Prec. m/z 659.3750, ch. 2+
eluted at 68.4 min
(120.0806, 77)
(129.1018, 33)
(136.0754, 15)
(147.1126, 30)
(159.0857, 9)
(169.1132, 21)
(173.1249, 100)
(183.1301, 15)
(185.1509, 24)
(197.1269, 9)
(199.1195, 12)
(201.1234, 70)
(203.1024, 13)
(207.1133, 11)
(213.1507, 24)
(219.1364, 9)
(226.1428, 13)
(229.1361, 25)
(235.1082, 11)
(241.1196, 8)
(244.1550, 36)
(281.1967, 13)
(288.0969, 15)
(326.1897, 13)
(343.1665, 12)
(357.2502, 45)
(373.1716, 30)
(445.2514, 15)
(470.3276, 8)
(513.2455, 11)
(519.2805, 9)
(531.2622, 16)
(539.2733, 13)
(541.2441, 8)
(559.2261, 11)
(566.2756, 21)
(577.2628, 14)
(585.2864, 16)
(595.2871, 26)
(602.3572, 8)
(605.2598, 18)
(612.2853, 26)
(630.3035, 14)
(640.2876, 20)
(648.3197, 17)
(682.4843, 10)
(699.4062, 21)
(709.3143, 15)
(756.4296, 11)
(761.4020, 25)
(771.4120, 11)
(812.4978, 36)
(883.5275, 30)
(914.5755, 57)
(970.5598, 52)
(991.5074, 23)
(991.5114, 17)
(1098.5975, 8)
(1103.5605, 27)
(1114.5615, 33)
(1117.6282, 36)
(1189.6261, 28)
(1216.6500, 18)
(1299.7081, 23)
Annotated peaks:
imm F: 120.0806
y1-H2O+: 129.1018
y1+: 147.1126
b2+: 201.1234
y3+: 357.2502
y6+: 699.4062
y8+: 883.5275
y9+: 970.5598
y10+: 1117.6282
Putative peptide: SLFSALDNLPIK - confident, 99%
Modified residues: none; Formula: C61H100N14O18; Share of listed intensity explained: 27%; Cleavages seen: 6 of 11; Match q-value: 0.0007; Measured neutral mass: 1316.735 Da; Stretches of unproven order: S1-L2, A5-L6, D7-L9, P10-I11

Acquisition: The digest was prepared with trypsin.